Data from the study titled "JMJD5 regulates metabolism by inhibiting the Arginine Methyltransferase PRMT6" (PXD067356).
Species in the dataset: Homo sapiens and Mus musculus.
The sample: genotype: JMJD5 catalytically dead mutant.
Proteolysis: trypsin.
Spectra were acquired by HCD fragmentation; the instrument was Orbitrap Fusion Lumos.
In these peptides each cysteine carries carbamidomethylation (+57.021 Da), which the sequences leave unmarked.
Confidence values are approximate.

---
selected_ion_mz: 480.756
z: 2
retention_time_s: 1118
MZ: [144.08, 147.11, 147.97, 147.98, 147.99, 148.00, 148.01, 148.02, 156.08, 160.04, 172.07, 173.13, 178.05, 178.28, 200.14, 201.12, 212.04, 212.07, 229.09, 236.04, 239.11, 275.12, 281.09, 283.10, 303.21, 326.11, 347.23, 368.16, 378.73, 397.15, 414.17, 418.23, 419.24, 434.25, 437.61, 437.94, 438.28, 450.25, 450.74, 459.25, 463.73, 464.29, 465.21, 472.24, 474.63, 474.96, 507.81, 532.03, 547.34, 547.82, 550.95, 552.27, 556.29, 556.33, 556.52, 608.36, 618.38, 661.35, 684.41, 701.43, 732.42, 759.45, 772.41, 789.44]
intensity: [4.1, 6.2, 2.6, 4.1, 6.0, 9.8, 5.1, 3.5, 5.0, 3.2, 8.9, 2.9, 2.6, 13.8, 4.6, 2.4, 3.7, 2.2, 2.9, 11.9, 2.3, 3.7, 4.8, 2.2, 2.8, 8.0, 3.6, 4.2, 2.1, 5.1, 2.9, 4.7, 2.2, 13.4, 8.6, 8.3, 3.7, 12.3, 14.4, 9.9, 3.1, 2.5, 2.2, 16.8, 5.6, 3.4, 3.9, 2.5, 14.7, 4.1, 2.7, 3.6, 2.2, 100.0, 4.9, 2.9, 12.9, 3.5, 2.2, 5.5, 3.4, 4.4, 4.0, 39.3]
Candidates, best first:
  (carb)-QGNAIMRK (prob. 0.75)
Measured neutral mass: 959.497 Da
Peak assignments: y7 789.44 | prec-17^2 472.24 | y4 547.34 | y3 434.25 | y5 618.38 | b1 172.07 | b3-17 326.11 | y1 147.11 | b4-17 397.15 | a1 144.08 | y7-17 772.41 | y6 732.42 | b4 414.17 | b2 229.09 | y2 303.21 | b2-17 212.07